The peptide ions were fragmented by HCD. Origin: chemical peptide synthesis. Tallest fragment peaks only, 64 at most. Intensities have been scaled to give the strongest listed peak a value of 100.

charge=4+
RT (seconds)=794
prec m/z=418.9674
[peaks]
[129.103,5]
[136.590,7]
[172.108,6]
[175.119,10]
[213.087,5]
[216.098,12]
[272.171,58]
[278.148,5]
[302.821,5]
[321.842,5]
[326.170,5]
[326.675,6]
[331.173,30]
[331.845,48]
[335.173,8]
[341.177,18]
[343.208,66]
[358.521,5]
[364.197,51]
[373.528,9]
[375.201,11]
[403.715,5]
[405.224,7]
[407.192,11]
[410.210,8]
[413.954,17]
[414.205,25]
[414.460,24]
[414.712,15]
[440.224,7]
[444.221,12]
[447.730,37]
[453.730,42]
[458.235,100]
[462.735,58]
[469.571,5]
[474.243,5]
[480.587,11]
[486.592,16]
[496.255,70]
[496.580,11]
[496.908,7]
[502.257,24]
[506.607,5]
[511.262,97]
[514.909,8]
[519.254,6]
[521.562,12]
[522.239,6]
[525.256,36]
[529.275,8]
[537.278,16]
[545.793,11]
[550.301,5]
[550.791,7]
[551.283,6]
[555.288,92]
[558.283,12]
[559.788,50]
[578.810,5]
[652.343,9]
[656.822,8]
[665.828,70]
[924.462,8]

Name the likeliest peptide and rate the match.
SQLNRTHSPPPDAPR [confident]

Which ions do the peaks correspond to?
136.590	y2++
172.108	y3++
175.119	y1
213.087	internal-PD
216.098	b2
272.171	y2
278.148	y5++
326.675	y6++
341.177	b9+++
343.208	y3
373.528	b10+++
375.201	y7++
407.192	internal-PPPD
410.210	b7-H2O++
414.712	prec-NH3++++
440.224	y4-H2O
444.221	b12+++
453.730	b8-H2O++
458.235	y4
462.735	b8++
486.592	y13+++
502.257	b9-H2O++
511.262	b9++
529.275	y14+++
537.278	y5-H2O
555.288	y5
559.788	b10++
652.343	y6
656.822	b12-H2O++
665.828	b12++
924.462	b8